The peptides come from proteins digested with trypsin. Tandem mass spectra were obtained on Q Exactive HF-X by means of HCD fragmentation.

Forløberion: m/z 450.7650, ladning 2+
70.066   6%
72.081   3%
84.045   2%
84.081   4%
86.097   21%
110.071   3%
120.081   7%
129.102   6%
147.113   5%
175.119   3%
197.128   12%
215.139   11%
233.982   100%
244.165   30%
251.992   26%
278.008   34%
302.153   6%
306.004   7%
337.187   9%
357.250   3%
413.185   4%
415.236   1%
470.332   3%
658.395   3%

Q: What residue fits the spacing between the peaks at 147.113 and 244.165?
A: The separation is 97.052, consistent with proline (P) at residue mass 97.053.

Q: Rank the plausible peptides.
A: {"ELGMLIPK": "confident, 99%"}

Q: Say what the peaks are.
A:
* 70.07 = imm(P)
* 84.05 = imm(E-H2O)
* 84.08 = imm(K-NH3)
* 86.10 = imm(L/I)
* 129.10 = y1-H2O
* 147.11 = y1
* 215.14 = a2
* 244.17 = y2
* 302.15 = int LGM
* 357.25 = y3
* 413.19 = b4-H2O
* 415.24 = int LGML
* 470.33 = y4
* 658.40 = y6

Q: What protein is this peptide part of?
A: Transcription factor EB (Tfeb, Q9R210), residues 256 to 263.

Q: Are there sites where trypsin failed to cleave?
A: Missed cleavages: none.